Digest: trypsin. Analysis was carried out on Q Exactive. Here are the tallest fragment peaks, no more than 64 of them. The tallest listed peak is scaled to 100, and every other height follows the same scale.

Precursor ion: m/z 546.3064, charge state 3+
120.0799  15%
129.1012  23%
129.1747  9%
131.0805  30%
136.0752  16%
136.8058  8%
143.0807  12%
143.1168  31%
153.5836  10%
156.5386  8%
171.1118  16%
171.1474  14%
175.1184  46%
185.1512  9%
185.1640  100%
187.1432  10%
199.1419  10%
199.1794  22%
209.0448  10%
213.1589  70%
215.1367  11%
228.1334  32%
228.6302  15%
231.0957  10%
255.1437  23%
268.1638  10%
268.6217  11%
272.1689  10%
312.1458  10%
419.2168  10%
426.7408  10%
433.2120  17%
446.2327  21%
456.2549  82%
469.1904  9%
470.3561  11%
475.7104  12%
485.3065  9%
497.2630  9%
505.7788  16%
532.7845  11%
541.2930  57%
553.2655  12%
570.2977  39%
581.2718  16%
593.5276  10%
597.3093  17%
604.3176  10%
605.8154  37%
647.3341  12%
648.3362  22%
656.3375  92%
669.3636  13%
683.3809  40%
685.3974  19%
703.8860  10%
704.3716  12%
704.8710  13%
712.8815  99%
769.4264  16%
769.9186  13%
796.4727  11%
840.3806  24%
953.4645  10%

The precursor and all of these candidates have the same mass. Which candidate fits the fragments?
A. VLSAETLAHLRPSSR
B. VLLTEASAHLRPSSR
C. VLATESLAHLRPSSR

Option B, VLLTEASAHLRPSSR. Matches (b and y ions) = 7 for A, 10 for B and 6 for C.

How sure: 99%
Explained peaks:
| m/z | ion |
|---|---|
| 185.1640 | a2 |
| 712.8815 | y13++ |
| 656.3375 | y12++ |
| 213.1589 | b2 |
| 541.2930 | y10++ |
| 175.1184 | y1 |
| 605.8154 | y11++ |
| 446.2327 | y4 |
| 597.3093 | y11-NH3++ |
| 505.7788 | y9++ |
| 769.4264 | y14++ |
| 704.8710 | y13-NH3++ iso1 |
| 704.3716 | y13-NH3++ |
| 647.3341 | y12-H2O++ |
| 215.1367 | int. LT |
| 532.7845 | y10-NH3++ |
| 187.1432 | int. LT-CO |
| 426.7408 | y7++ |
| 703.8860 | y13-H2O++ |
| 231.0957 | int. TE |
| 497.2630 | y9-NH3++ |
Probable second peptide in the scan: EGKGDGPAGAILNPSPR, charge 3, m/z 545.95; its peaks: y2 272.1689, y4 456.2549, y5 570.2977, y6 683.3809, b10 840.3806, b11 953.4645